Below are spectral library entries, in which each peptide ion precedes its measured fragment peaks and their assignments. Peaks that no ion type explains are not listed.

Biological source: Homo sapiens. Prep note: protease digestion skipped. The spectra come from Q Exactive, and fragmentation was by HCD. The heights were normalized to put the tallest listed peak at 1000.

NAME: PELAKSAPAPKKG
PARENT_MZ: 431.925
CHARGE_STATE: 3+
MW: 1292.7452
#m/e  I  Ion
883.54  93  y9+
755.45  305  y8+
697.39  162  b7+
679.38  82  b7-H2O+
668.41  155  y7+
598.86  304  y12++
597.38  963  y6+
590.34  85  y12-NH3++
589.85  108  y12-H2O++
539.32  146  b5+
534.34  358  y11++
522.34  182  internal-PAPKK
500.32  281  y5+
477.79  111  y10++
442.28  114  y9++
429.29  1000  y4+
426.25  104  parent-NH3+++
411.23  253  b4+
399.57  96  y12+++
383.23  88  a4+
354.25  306  internal-PKK
349.20  292  b7++
340.19  463  b3+
334.71  72  y7++
332.23  91  y3+
313.68  120  b6++
304.68  260  b6-H2O++
299.19  976  y6++
297.19  105  internal-APK
243.14  73  internal-EL
227.10  767  b2+
226.16  845  internal-PK
215.14  90  internal-EL-CO
204.14  599  y2+
200.14  168  internal-AK
199.11  658  a2+
187.11  130  y2-NH3+
169.10  289  internal-AP
159.08  176  internal-SA
141.10  280  internal-AP-CO
Confidence in the match: 0.99

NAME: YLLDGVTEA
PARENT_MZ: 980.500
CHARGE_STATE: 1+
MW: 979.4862
#m/e  I  Ion
962.49  136  parent-H2O+
891.46  92  b8+
873.44  100  b8-H2O+
762.41  173  b7+
744.40  177  b7-H2O+
734.41  77  a7+
704.35  161  y7+
686.34  71  y7-H2O+
661.36  344  b6+
643.35  94  b6-H2O+
633.37  696  a6+
573.26  75  y6-H2O+
562.29  323  b5+
544.28  95  b5-H2O+
534.30  206  a5+
505.27  389  b4+
458.23  70  y5-H2O+
399.23  105  internal-LLDG
390.24  189  b3+
387.19  124  internal-GVTE
385.21  380  internal-LDGV
373.17  219  internal-DGVT
342.20  175  internal-LLD
320.14  368  y3+
302.14  132  y3-H2O+
286.14  267  internal-LDG
277.16  1000  b2+
272.13  433  internal-DGV
258.15  177  internal-GVT
249.16  653  a2+
240.14  130  internal-GVT-H2O
201.09  104  y2-H2O+
136.08  452  imm. Y
Confidence in the match: 0.99